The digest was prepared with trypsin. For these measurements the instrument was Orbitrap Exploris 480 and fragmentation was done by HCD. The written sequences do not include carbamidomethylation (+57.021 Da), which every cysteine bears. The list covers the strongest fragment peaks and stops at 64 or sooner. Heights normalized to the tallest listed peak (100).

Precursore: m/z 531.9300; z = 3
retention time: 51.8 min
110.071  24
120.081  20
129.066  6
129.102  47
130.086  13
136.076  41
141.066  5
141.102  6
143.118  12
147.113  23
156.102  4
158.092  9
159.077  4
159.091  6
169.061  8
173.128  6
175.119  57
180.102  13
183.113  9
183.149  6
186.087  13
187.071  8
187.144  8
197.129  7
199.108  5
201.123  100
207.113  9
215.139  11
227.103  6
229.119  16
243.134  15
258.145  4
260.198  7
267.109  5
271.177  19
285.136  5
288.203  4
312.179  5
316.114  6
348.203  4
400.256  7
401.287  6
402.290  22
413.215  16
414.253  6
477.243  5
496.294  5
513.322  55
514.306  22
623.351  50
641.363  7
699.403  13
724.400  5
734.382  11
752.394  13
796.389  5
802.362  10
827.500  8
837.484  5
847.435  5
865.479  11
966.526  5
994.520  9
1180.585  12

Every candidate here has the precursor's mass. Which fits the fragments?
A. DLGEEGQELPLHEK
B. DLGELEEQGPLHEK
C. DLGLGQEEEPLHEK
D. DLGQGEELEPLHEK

Pick D, DLGQGEELEPLHEK.

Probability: 99%
Fragment ions: imm(H) (110.071), y1-H2O (129.102), y1-NH3 (130.086), y1 (147.113), a2 (201.123), y3^2 (207.113), b2 (229.119), a3 (258.145), y5^2 (312.179), internal GEE (316.114), internal PLH (348.203), y3 (413.215), internal EPLH (477.243), y5 (623.351), y6-H2O (734.382), y6 (752.394), y7 (865.479), y8 (994.520), y10 (1180.585)